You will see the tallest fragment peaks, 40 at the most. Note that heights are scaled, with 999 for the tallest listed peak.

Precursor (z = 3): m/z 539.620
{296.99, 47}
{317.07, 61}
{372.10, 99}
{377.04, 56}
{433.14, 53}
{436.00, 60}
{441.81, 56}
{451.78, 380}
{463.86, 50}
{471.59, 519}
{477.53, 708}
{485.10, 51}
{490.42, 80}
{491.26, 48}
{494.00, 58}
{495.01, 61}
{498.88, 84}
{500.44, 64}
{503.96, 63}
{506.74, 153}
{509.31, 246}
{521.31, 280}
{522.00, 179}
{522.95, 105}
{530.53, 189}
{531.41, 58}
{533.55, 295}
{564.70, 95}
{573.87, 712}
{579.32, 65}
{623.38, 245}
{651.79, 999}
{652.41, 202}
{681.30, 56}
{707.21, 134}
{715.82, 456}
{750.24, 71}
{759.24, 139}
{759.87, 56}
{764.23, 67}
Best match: VSQGVEDGPDTK(tmt)R (almost certain)
Elemental formula: C64[13C]4H114N19[15N]O25; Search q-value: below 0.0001; Taxon: Homo sapiens; Neutral mass: 1615.838 Da; Order not fixed by the main ion series: S2-Q3, G4-V5, E6-D7, G8-R13
Assignments: 451.78 y6^2; 471.59 b5; 573.87 y8^2; 651.79 y10^2; 707.21 y11-18^2; 715.82 b7 or y11^2; 759.87 y12^2

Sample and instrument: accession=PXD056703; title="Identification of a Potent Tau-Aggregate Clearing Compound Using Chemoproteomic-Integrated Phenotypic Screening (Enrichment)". Sample from Homo sapiens. Conditions of this sample: strain: SH-SY5Y; material: cell lysate; extract: streptavidin enrichment of probe-labelled proteins. Protease for the digest: trypsin. Precursors were fragmented using CID; instrument: Orbitrap Fusion Lumos. Fragment m/z values are accurate only to about 0.5.